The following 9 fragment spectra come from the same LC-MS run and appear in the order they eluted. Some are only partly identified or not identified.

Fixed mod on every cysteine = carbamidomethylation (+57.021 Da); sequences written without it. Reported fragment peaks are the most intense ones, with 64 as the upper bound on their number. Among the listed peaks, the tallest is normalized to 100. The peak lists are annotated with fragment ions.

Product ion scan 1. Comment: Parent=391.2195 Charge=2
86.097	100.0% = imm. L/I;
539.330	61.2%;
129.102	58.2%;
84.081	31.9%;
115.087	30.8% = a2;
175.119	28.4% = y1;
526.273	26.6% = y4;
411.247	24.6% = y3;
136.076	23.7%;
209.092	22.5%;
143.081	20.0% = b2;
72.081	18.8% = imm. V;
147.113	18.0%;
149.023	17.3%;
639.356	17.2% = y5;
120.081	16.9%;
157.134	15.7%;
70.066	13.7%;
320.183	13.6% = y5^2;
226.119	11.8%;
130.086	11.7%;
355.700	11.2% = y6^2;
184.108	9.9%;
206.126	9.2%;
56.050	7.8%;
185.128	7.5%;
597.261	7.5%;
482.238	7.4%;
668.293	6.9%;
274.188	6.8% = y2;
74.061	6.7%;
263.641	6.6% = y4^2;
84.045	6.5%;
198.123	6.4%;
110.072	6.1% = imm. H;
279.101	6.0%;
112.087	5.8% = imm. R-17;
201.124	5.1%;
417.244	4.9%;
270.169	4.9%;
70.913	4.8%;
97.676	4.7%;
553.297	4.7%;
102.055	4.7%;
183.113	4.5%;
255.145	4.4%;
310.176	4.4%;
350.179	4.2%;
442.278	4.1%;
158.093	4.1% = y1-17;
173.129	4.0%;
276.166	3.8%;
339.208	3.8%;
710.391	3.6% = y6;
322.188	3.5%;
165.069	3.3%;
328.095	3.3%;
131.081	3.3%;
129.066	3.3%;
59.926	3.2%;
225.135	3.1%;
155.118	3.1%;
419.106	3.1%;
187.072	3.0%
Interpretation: AALN(deam)HVR (prob. 99%)
Molecular formula: C33H56N12O10; Cleavages seen: 6 of 6

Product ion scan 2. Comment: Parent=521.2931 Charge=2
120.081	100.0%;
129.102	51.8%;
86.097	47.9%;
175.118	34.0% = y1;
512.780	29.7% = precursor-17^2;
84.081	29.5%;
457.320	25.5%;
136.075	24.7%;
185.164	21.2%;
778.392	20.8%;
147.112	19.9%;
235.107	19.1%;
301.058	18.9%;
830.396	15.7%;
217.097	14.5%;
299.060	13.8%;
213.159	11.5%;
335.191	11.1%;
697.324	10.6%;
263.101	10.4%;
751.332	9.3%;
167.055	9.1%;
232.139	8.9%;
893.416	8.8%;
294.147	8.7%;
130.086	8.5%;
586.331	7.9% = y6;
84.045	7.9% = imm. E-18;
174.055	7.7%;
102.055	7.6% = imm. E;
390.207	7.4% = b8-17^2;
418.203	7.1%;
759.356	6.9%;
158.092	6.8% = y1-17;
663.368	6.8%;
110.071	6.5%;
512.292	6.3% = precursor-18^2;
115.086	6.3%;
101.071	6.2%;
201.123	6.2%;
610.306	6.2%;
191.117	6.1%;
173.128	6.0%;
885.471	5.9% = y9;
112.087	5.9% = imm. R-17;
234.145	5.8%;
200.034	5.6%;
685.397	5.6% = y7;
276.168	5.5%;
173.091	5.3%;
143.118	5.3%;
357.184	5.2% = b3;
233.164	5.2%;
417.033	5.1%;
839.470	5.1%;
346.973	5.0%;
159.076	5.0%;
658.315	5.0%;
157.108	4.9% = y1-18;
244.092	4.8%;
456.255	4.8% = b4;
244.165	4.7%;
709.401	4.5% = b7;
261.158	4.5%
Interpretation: RAEVPGVSAR (prob. 80%) / something else (prob. 20%)

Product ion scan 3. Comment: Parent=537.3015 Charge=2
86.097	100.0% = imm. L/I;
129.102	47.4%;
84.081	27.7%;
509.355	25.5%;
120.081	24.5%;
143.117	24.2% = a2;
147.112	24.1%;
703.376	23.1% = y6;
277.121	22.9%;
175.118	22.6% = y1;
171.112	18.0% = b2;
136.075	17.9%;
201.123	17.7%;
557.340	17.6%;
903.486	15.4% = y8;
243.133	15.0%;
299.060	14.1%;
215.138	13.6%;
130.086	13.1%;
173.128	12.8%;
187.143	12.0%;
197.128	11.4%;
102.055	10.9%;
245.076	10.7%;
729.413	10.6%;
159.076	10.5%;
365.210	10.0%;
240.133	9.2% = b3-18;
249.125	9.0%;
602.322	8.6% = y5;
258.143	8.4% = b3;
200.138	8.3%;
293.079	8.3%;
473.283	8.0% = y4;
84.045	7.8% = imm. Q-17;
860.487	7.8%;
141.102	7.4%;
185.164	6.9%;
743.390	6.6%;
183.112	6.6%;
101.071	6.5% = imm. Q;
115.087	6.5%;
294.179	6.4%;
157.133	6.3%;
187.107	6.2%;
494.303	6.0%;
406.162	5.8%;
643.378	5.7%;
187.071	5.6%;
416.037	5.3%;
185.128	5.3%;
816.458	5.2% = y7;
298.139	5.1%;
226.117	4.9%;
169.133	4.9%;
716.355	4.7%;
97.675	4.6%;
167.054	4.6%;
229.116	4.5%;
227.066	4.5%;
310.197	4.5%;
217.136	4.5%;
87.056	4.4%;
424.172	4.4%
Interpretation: VASLTQ(deam)AQVR (prob. 95%)
Molecular formula: C45H80N14O16; Cleavages seen: 6 of 9

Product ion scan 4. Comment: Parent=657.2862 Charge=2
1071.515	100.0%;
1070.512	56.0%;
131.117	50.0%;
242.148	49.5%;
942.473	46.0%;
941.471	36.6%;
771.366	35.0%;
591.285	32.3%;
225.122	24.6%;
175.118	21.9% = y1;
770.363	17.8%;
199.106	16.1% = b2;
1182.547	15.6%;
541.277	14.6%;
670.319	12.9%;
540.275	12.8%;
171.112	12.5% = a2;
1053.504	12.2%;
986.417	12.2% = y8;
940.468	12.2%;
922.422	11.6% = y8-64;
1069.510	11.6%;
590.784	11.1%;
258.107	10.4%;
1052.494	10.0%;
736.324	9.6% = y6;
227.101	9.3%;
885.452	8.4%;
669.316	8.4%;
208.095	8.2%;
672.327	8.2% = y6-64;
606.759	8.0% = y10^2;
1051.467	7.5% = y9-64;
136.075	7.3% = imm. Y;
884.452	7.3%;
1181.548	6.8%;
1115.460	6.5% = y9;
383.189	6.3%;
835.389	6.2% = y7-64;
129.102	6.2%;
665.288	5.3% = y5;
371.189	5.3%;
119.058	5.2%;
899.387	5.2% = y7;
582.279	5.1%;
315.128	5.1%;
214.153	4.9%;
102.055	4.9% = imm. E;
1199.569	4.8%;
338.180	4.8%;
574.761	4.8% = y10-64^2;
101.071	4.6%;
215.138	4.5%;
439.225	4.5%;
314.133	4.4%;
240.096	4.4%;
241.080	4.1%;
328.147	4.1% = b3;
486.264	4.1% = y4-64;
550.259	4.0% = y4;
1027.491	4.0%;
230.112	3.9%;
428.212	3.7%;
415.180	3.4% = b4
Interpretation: TPESYADM(ox)LDR (prob. 90%)
Molecular formula: C54H84N14O22S; Cleavages seen: 8 of 10

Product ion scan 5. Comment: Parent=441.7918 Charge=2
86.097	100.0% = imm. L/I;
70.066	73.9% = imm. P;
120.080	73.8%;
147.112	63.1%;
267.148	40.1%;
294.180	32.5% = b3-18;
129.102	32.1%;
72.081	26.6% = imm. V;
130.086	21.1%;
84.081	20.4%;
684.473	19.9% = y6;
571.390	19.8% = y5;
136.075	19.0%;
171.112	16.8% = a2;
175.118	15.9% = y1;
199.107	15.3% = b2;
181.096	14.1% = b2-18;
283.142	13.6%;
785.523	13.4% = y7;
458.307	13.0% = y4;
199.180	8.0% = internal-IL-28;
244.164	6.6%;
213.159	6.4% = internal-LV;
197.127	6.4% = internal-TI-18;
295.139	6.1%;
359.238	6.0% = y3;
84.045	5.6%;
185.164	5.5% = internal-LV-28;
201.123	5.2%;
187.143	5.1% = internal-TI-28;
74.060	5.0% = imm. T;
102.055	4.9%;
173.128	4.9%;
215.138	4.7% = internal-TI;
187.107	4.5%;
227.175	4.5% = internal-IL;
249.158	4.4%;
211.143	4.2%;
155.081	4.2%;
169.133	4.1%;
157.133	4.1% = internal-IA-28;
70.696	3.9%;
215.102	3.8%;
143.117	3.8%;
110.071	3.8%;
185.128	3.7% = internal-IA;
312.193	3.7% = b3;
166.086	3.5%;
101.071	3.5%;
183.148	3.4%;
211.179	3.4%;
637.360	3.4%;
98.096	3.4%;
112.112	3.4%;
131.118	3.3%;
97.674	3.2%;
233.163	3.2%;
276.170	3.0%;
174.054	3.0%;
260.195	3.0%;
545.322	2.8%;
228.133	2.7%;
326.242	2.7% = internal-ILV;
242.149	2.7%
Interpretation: PTILVIAR (prob. 99%)
Molecular formula: C41H75N11O10; Cleavages seen: 6 of 7

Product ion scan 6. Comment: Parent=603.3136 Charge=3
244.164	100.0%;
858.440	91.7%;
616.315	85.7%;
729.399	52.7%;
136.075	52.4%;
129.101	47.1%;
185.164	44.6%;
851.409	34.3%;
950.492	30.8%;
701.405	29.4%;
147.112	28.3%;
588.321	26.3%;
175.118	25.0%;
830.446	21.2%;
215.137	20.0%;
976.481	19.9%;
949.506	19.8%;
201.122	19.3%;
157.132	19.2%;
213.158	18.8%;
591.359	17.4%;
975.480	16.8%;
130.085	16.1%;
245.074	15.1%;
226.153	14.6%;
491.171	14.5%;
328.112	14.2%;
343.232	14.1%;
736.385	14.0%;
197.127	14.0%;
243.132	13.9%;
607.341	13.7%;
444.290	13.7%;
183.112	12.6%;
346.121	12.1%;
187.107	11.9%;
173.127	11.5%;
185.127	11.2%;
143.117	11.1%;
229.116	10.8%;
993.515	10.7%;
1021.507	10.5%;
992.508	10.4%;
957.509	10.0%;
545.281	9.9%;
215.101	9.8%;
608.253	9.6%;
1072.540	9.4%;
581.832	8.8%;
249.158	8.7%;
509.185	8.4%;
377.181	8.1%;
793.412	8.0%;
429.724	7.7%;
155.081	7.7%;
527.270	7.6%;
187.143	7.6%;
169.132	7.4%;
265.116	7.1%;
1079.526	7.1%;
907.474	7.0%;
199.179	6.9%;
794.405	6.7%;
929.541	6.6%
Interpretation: no reliable match

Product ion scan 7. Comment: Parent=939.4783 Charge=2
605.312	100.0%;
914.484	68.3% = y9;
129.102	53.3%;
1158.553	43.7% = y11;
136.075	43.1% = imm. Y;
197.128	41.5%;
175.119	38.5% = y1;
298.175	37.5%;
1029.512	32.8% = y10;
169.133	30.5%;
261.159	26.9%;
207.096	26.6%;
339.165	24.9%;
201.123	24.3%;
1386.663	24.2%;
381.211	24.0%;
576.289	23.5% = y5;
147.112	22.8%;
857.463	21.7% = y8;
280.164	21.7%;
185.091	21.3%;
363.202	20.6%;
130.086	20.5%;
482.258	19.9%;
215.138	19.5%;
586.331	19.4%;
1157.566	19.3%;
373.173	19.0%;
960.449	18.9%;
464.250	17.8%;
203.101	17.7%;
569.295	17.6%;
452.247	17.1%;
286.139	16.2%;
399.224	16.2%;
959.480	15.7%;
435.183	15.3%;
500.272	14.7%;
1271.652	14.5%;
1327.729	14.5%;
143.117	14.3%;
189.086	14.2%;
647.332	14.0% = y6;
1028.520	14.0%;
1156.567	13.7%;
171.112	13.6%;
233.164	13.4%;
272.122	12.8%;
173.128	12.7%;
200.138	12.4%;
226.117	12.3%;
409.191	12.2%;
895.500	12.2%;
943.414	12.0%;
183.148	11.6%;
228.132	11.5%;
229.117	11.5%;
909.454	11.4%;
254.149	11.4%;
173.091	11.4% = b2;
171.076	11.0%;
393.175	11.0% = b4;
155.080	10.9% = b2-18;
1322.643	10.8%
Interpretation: TAYGVNIEN(deam)GPLAGLCAR picked at isotope +1 (prob. 80%) / TAYGVNIENGPLAGLCAR picked at isotope +2 (prob. 10%)
Either deamidation, or the instrument picked a heavier isotope.

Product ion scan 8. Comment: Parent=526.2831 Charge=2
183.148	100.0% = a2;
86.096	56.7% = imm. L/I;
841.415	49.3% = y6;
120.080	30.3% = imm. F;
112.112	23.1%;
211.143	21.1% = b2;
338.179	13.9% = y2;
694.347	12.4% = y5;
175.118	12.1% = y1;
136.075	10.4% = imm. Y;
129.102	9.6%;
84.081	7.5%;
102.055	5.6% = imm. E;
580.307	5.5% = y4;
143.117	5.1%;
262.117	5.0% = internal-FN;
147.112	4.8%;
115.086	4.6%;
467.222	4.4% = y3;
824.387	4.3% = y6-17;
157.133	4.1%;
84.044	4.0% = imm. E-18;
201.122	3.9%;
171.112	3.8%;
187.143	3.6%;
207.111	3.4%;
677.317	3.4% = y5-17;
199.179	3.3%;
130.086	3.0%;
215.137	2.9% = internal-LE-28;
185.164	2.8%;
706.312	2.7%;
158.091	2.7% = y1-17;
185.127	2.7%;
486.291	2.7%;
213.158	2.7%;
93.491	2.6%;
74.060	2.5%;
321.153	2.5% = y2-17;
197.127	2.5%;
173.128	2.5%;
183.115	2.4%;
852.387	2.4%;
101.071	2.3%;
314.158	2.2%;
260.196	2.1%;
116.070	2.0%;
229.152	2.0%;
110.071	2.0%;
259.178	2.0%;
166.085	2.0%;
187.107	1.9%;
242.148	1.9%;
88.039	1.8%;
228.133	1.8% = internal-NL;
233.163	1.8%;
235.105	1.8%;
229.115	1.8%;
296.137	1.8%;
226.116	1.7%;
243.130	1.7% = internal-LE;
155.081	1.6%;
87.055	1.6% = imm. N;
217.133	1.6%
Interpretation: (+26)-AIFNLEYR (prob. 85%) / something else (prob. 15%)
Cleavages seen: 6 of 7

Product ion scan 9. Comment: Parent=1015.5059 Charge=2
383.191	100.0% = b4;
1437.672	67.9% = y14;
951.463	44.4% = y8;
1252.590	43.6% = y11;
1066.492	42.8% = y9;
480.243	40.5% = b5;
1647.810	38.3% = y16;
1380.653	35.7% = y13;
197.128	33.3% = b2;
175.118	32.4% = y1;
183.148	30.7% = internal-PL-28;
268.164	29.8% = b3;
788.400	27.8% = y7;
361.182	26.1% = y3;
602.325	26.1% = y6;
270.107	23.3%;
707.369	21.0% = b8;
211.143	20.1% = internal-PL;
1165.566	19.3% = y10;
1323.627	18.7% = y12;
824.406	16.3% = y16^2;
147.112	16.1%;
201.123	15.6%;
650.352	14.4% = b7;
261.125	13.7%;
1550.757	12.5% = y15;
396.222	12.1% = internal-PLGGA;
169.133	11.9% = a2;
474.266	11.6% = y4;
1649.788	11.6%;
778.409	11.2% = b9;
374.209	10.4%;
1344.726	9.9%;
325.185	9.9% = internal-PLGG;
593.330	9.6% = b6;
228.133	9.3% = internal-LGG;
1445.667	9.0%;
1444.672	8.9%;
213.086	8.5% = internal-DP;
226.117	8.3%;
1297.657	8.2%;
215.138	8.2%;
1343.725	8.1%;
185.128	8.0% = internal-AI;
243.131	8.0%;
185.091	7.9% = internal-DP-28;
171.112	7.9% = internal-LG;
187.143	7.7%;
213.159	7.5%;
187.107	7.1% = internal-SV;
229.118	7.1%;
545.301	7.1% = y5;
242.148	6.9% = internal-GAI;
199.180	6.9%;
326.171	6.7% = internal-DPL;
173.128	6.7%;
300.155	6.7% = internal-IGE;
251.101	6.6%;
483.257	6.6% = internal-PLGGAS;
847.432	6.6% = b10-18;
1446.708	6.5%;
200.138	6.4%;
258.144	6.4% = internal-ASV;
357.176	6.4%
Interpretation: (+26)-IGADPLGGASVDYWGAIGER (prob. 90%)
Cleavages seen: 17 of 19

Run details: The proteins were cleaved with trypsin. Acquisition: HCD on Q Exactive Plus.